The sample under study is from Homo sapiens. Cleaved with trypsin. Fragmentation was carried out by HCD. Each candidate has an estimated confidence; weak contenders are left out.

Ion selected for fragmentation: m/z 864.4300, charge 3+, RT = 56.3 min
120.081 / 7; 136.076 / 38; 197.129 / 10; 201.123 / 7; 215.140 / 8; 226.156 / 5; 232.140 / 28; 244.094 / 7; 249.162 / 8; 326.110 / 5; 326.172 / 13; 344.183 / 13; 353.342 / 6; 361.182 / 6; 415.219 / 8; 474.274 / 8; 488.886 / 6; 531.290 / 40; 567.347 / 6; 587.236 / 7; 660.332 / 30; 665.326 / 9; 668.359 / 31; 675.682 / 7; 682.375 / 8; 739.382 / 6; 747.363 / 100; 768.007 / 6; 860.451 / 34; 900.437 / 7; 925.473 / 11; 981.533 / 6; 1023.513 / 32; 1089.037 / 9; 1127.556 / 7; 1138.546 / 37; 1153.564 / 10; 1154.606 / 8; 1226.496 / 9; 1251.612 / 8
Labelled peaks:
- y2 +GR, 232.140
- y3 +E, 361.182
- y4 +L, 474.274
- y5 +G, 531.290
- y6 +E, 660.332
- y7 +S, 747.363
- y8 +L, 860.451
- y9 +Y, 1023.513
- y10 +D, 1138.546
- y11 +L, 1251.612
- y20 2+, 1089.037
- b2 +LT, 215.140
- b3 +E, 344.183
- b4 +A, 415.219
- b7 +PGV, 668.359
- b2-H2O, 197.129
- b3-H2O, 326.172
- internal-SI, 201.123
- immonium Y, 136.076
Candidate: LTEAPGVSILDQ(+0.98)DLDYLSEGLEGR (prob. 0.98)
Elemental formula: C112H179N27O43
Precursor error: +1.2 ppm
Backbone bonds with an ion: 14 of 23
Source protein: Oxidative stress-induced growth inhibitor 1 (OSGIN1, Q9UJX0)
Organism: Homo sapiens
Observed mass: 2590.268 Da